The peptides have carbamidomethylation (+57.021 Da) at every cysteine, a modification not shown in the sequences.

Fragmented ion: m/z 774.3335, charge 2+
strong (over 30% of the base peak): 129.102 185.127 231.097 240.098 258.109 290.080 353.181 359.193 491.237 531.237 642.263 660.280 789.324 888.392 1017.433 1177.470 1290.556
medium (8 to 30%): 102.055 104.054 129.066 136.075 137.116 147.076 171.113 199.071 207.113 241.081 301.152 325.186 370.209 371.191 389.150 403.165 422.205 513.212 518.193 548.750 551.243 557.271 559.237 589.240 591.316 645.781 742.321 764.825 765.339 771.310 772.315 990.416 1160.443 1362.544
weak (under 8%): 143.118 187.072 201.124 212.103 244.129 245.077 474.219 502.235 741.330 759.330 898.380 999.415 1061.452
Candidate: EQICEVEEGDKPD (confident)
Modified residues: only the fixed ones | Molecular formula: C62H98N16O28S | Monoisotopic mass: 1546.6457 Da | Share of listed intensity explained: 71% | Bonds covered: 8 of 12
Ions assigned: y2 = 231.097, y3 = 359.193, y4 = 474.219, y5 = 531.237, y6 = 660.280, y7 = 789.324, y10 = 1177.470, y10^2 = 589.240, y11 = 1290.556, y11^2 = 645.781, b2 = 258.109, b3 = 371.191, b6 = 759.330, b7 = 888.392, b8 = 1017.433, y7-H2O = 771.310, y10-NH3 = 1160.443, b2-H2O = 240.098, b2-NH3 = 241.081, b3-H2O = 353.181, b4-H2O = 513.212, b5-H2O = 642.263, b6-H2O = 741.330, b6-NH3 = 742.321, b8-H2O = 999.415, a1 = 102.055, prec-H2O^2 = 765.339, int EG = 187.072, int DK = 244.129, int CE = 290.080, int GDK = 301.152, int CEV = 389.150, int ICE = 403.165, int ICEV = 502.235, int CEVE = 518.193

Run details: The origin of the sample is Homo sapiens. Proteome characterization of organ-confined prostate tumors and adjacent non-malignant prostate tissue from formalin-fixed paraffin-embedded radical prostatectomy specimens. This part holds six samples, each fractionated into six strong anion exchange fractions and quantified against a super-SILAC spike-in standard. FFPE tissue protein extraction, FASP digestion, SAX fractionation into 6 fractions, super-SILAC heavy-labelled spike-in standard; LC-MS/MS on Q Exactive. The sample: material: prostate tissue, FFPE radical prostatectomy; extract: whole cell protein extract, FASP digest; method: super-SILAC spike-in, SAX fractionation, Q Exactive. For these spectra the fragmentation method was HCD.